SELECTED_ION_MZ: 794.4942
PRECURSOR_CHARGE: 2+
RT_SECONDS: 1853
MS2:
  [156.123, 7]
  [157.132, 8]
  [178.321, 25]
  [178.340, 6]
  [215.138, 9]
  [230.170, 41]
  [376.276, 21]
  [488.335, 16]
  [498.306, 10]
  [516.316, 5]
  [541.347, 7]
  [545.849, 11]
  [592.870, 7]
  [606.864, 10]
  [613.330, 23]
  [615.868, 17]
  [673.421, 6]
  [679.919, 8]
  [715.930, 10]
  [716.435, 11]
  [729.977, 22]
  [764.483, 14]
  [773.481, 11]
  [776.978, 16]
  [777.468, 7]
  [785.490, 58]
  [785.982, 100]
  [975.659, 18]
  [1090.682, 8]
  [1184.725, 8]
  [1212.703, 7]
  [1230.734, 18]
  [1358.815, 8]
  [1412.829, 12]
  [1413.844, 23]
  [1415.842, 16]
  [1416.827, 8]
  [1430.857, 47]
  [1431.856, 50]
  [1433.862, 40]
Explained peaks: 376.276 -> y1; 975.659 -> y4; 488.335 -> y4(2+); 1090.682 -> y5; 545.849 -> y5(2+); 673.421 -> y7(2+); 729.977 -> y8(2+); 498.306 -> b4; 613.330 -> b5; 1212.703 -> b8; 606.864 -> b8(2+); 215.138 -> a2; 1184.725 -> a8; 785.490 -> prec-H2O(2+); 785.982 -> prec-NH3(2+); 230.170 -> intact tag
Assignment: EIVRDIK[TMT6plex]EK[TMT6plex]
Match probability: 95%
Modifications: a TMT 6/10/11-plex tag on K7 and a TMT 6/10/11-plex tag on K9
Formula: C65[13C]8H128N16[15N]2O20
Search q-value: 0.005
Precursor neutral mass: 1586.974 Da

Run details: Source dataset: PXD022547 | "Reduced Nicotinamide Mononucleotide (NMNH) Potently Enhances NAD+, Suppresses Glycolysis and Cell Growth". Sample species: Homo sapiens. Sample conditions: material: cultured cells. Proteins were proteolysed with trypsin. The peptide ions were fragmented by HCD; the mass spectrometer was Orbitrap Fusion Lumos.